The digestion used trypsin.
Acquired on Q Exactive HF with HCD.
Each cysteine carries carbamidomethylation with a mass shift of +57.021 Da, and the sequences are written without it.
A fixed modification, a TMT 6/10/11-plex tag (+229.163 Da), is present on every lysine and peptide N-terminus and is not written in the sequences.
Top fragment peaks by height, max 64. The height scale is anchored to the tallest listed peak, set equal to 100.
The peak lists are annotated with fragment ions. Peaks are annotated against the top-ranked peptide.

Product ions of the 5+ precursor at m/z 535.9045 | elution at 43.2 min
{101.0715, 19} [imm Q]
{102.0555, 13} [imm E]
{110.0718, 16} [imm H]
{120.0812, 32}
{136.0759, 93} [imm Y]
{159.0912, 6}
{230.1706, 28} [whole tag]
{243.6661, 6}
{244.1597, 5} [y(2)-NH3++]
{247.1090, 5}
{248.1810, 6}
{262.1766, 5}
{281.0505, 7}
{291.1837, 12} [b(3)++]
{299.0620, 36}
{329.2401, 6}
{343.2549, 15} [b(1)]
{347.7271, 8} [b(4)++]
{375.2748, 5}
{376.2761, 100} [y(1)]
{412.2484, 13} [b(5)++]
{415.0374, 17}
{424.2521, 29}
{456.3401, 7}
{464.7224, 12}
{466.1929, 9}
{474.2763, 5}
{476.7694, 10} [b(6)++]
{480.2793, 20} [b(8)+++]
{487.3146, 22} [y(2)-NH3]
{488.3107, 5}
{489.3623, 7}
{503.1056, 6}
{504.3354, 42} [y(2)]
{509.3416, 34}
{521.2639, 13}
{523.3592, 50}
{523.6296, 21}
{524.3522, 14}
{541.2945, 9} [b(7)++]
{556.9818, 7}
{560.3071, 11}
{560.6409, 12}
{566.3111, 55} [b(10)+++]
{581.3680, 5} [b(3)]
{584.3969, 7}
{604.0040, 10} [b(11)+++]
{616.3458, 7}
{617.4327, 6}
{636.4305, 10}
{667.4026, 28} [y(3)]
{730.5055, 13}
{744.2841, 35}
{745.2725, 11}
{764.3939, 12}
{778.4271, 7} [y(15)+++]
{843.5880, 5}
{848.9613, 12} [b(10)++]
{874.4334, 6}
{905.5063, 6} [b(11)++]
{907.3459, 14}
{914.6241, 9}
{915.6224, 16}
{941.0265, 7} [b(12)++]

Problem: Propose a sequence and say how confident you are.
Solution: LHTLEEEKEELAQYQK (confidence 99%)

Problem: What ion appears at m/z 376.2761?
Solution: m/z 376.2761 is labelled y(1), which refers to the last residue (K), charge 1+.